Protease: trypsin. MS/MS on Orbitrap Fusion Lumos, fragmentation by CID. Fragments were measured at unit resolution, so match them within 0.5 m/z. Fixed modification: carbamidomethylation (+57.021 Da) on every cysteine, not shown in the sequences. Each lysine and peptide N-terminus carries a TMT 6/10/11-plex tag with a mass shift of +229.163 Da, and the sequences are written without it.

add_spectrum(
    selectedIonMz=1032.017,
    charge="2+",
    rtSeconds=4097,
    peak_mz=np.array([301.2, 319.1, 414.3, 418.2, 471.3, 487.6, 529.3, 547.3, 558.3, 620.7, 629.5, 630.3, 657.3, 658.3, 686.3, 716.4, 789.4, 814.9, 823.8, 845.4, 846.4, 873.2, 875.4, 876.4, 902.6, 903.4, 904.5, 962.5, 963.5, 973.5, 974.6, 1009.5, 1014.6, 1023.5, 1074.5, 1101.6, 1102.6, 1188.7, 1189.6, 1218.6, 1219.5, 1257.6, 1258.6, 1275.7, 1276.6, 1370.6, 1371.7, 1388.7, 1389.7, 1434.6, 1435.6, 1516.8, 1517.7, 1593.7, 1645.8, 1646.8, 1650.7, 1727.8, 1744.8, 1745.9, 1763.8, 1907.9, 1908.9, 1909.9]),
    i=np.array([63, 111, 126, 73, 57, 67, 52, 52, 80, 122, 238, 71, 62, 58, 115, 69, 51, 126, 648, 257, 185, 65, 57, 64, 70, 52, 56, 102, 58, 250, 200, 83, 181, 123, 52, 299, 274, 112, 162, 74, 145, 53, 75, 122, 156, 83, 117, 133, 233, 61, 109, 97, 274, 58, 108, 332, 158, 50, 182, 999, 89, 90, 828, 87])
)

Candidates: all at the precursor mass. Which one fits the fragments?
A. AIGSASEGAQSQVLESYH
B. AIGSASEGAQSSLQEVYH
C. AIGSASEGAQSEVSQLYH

Final answer: B, AIGSASEGAQSSLQEVYH. Matched b and y ions by option: 18 for A, 24 for B and 18 for C.

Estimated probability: 99%
Peak assignments: 319.1 y2; 414.3 b2; 418.2 y3; 471.3 b3; 529.3 y4-H2O; 547.3 y4; 558.3 b4; 629.5 b5; 630.3 b5 isotope; 657.3 y5-H2O; 716.4 b6; 845.4 b7; 875.4 y7; 902.6 b8; 903.4 b8 isotope; 962.5 y8; 963.5 y8 isotope; 973.5 b9; 1101.6 b10; 1188.7 b11; 1218.6 y11; 1257.6 b12-H2O; 1258.6 b12-NH3; 1275.7 b12; 1370.6 b13-H2O; 1371.7 b13-NH3; 1388.7 b13; 1434.6 y13; 1516.8 b14; 1645.8 b15; 1727.8 b16-NH3; 1744.8 b16 or y17-H2O; 1745.9 y17-NH3; 1907.9 b17